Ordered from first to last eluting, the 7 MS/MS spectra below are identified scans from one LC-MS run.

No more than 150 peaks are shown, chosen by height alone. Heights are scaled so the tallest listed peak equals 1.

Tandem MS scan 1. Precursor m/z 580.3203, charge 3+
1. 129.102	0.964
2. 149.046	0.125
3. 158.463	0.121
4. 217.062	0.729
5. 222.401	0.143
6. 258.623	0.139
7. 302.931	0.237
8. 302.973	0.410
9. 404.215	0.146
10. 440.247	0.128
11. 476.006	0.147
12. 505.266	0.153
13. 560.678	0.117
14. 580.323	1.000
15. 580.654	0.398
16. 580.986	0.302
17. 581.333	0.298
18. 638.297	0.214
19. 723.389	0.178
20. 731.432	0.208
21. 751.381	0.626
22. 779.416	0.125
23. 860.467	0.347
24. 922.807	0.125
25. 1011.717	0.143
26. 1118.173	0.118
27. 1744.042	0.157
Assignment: GHRESALKETLLQEK
Estimated probability: 0.90
Elemental formula: C74H127N23O25
Calculated mass: 1737.9373 Da
From protein: Bromodomain adjacent to zinc finger domain protein 1A (BAZ1A, Q9NRL2)
Peak assignments: prec+++ = 580.323; y1-H2O = 129.102; b7 = 751.381; prec+++ iso1 = 580.654; y7 = 860.467; prec+++ iso2 = 580.986; b6 = 638.297; y6 = 731.432; b13-H2O++ = 723.389; y3 = 404.215; b8++ = 440.247

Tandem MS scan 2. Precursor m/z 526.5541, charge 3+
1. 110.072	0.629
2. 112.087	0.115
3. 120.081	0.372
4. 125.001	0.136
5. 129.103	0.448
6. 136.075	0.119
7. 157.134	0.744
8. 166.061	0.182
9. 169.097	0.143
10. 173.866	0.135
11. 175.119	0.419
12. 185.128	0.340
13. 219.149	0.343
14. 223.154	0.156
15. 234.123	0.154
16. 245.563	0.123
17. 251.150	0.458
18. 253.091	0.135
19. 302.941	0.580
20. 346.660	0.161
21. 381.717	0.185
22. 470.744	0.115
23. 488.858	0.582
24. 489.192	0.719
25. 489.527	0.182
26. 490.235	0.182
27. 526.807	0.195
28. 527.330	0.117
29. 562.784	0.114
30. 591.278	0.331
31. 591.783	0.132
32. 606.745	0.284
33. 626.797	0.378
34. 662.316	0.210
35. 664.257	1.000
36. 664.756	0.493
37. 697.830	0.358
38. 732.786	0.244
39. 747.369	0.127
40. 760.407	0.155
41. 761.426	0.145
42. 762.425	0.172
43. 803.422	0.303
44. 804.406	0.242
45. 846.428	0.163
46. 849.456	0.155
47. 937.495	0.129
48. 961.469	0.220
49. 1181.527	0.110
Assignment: LHDMEMERDMDR
Estimated probability: 0.90
Elemental formula: C61H100N20O23S3
Calculated mass: 1576.6432 Da
From protein: Girdin (CCDC88A, Q3V6T2)
Peak assignments: y10++ = 664.257; y11+++ iso1 = 489.192; Imm-H = 110.072; y11+++ = 488.858; y10++ iso1 = 664.756; b2 = 251.150; y1 = 175.119; y9++ = 606.745; y11++ = 732.786; y11+++ iso2 = 489.527; y5++ = 346.660; a2 = 223.154; Imm-R-NH3 = 112.087

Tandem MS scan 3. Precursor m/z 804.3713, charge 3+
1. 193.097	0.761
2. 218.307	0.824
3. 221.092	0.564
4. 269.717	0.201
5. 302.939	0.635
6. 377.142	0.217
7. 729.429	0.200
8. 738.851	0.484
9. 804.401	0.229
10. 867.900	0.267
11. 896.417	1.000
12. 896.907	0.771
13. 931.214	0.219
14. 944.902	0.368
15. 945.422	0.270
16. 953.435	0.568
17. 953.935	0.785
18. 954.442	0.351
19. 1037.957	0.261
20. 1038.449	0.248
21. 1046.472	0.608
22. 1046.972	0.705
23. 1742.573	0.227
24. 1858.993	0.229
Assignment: GYVWNGGSNPQANRQTSDSSSAK
Estimated probability: 0.90
Elemental formula: C99H151N33O38
Calculated mass: 2410.0898 Da
From protein: Serine/threonine-protein kinase RIO1 (RIOK1, Q9BRS2)
Peak assignments: y18++ = 896.417; y19++ iso1 = 953.935; a2 = 193.097; y20++ iso1 = 1046.972; y20++ = 1046.472; y19++ = 953.435; b2 = 221.092; y14++ = 738.851; y19-NH3++ = 944.902; y19++ iso2 = 954.442; y17++ = 867.900; y20-NH3++ = 1037.957; y20-NH3++ iso1 = 1038.449

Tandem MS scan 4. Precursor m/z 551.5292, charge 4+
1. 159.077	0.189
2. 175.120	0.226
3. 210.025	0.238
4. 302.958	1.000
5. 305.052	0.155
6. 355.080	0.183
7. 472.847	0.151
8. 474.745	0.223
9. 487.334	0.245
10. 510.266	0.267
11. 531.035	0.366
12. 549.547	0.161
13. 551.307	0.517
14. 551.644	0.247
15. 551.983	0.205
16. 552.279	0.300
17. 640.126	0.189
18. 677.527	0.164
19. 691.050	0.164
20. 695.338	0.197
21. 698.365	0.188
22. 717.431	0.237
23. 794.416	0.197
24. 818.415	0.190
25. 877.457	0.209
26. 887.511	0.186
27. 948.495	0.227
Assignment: TGYRVFSANSTAAC[Carbamidomethyl]TELAKR
Estimated probability: 0.90
Elemental formula: C93H151N29O31S
Calculated mass: 2202.0852 Da
From protein: Phosphoribosyl pyrophosphate synthase-associated protein 1 (PRPSAP1, Q14558)
Peak assignments: y9++ = 510.266; y4 = 487.334; y6 = 717.431; y8 = 948.495; y1 = 175.120; y8++ = 474.745; y7 = 877.457; b2 = 159.077

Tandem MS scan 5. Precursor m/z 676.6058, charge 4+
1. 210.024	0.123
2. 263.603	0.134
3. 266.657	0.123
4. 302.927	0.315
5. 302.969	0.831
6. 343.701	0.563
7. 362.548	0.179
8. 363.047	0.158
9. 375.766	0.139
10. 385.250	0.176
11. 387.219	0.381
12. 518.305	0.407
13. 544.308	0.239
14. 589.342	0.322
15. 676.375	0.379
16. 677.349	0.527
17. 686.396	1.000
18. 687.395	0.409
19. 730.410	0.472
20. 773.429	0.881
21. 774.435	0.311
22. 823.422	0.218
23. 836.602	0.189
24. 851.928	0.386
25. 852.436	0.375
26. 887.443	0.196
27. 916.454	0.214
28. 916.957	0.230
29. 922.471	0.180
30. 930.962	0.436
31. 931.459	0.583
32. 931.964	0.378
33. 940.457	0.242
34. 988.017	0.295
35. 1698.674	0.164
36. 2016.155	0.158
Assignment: SVKLSSQISAGEEKWNSVSPASAGKR
Estimated probability: 0.90
Elemental formula: C115H191N35O40
Calculated mass: 2702.3988 Da
From protein: Protein LYRIC (MTDH, Q86UE4)
Peak assignments: y7 = 686.396; y8 = 773.429; y18++ iso1 = 931.459; y7++ = 343.701; b7 = 730.410; y18++ = 930.962; y7 iso1 = 687.395; y5 = 518.305; y16++ = 851.928; y8++ = 387.219; y18++ iso2 = 931.964; y16++ iso1 = 852.436; y6 = 589.342; y8 iso1 = 774.435; b17++ iso1 = 916.957; y15++ = 823.422; b17++ = 916.454; y17++ = 887.443

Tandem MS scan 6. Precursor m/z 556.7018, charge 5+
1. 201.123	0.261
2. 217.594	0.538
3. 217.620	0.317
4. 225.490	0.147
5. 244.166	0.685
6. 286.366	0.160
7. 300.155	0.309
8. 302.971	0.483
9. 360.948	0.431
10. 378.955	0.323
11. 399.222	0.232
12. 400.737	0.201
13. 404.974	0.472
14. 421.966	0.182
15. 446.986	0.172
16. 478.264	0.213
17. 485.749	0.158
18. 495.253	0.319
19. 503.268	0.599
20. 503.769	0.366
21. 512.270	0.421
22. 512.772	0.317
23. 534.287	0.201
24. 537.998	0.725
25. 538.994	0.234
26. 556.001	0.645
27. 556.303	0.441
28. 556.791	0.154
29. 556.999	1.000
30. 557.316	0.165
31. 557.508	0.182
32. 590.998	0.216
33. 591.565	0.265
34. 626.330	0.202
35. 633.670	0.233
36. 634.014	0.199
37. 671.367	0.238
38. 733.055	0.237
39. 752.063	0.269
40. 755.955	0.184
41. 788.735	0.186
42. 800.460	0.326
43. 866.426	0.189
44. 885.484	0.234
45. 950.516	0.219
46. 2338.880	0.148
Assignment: AVEVQGPSLESGDHGKIKFPTMKVPK
Estimated probability: 0.90
Elemental formula: C124H203N33O37S
Calculated mass: 2778.4738 Da
From protein: Neuroblast differentiation-associated protein AHNAK (AHNAK, Q09666)
Peak assignments: y2 = 244.166; y7 = 800.460; b3 = 300.155; y18+++ = 671.367; y16++ = 885.484; y17+++ = 633.670; b4 = 399.222; y7++ = 400.737; y13++ = 755.955

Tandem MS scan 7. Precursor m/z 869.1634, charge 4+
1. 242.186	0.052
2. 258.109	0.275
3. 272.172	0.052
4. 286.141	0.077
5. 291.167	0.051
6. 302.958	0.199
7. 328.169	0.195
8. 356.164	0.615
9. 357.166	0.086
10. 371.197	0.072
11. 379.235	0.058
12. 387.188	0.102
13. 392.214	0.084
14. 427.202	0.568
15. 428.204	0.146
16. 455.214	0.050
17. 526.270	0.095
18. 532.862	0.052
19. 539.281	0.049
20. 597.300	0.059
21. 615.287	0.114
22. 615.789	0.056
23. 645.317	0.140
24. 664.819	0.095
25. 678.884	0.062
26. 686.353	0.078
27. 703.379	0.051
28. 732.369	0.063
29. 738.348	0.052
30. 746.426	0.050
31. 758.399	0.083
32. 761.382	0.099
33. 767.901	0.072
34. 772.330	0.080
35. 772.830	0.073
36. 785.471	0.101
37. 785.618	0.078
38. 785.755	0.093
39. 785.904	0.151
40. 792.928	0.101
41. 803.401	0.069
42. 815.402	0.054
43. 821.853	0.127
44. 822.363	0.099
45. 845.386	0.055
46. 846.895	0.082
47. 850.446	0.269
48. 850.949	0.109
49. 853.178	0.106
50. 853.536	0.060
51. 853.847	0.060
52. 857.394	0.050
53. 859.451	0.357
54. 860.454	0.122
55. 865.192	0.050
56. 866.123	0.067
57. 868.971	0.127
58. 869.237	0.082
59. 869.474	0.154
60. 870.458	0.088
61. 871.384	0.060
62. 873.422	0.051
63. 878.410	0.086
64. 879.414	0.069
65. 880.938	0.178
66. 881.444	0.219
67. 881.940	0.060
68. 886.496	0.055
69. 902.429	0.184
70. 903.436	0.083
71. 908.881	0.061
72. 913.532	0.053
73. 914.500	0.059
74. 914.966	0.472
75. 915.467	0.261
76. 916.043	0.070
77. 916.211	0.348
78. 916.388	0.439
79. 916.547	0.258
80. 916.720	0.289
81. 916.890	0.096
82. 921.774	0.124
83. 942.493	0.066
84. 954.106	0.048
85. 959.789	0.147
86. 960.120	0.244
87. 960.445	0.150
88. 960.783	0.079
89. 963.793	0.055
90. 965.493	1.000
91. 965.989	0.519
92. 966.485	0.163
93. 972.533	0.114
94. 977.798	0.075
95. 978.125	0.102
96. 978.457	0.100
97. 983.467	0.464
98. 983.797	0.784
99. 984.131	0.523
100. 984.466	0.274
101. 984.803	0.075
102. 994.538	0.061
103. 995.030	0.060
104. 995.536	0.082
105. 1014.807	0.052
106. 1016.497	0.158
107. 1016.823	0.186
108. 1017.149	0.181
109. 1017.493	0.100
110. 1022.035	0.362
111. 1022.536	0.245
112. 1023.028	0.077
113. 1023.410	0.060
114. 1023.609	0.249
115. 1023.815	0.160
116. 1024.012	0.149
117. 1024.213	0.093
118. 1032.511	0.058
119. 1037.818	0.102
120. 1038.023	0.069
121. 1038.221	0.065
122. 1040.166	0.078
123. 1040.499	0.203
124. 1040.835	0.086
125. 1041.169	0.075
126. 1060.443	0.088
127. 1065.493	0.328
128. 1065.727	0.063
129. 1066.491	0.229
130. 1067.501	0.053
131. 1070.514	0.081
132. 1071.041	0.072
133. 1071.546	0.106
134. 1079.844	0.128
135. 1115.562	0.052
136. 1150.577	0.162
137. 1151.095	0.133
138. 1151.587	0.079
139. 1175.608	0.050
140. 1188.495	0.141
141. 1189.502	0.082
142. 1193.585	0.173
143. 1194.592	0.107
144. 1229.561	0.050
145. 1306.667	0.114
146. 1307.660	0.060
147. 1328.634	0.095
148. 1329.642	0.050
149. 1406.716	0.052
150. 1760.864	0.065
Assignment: [Gln->pyro-Glu]-QMIAVADENQNHHLEPEEVLKYSEFFTGSK
Estimated probability: 0.99
Elemental formula: C154H229N39O51S
Calculated mass: 3472.6245 Da
From protein: 45 kDa calcium-binding protein (SDF4, Q9BRK5)
Peak assignments: y25+++ iso1 = 983.797; b3 = 356.164; b4 = 427.202; y25+++ iso2 = 984.131; y25+++ = 983.467; y9 = 1065.493; y25+++ iso3 = 984.466; y24+++ iso1 = 960.120; y9 iso1 = 1066.491; y15++ iso1 = 881.444; y27+++ iso1 = 1040.499; a3 = 328.169; y26+++ iso1 = 1016.823; y8 = 902.429; y15++ = 880.938; y10 = 1193.585; y26+++ = 1016.497; y24+++ = 959.789; b4 iso1 = 428.204; y11-NH3++ = 645.317; y11 = 1306.667; y10 iso1 = 1194.592; b5 = 526.270; b3 iso1 = 357.166; y27+++ iso2 = 1040.835; y22+++ = 878.410; y4 = 392.214; y8 iso1 = 903.436; y18++ = 1070.514; y27+++ = 1040.166; y6 = 686.353; int. VAD = 286.141; y27+++ iso3 = 1041.169; y13++ = 767.901; y15 = 1760.864; y15++ iso2 = 881.940; y11 iso1 = 1307.660; b6 = 597.300; y7 = 815.402; y9 iso2 = 1067.501; y12++ = 703.379; y3 = 291.167; b15++ = 857.394; int. PEEV = 455.214; y5 = 539.281

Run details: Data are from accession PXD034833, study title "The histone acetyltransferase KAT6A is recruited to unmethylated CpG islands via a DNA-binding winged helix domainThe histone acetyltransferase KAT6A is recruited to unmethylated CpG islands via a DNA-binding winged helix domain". Source species: Homo sapiens. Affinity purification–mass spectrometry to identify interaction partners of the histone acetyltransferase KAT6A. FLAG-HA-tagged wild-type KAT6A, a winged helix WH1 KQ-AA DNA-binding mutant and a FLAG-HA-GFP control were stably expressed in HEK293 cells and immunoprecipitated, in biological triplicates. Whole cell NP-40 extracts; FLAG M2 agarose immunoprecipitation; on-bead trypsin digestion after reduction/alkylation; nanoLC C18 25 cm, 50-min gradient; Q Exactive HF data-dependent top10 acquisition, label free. The proteins had been digested by trypsin. The peptide ions were fragmented by HCD; the mass spectrometer was Q Exactive HF.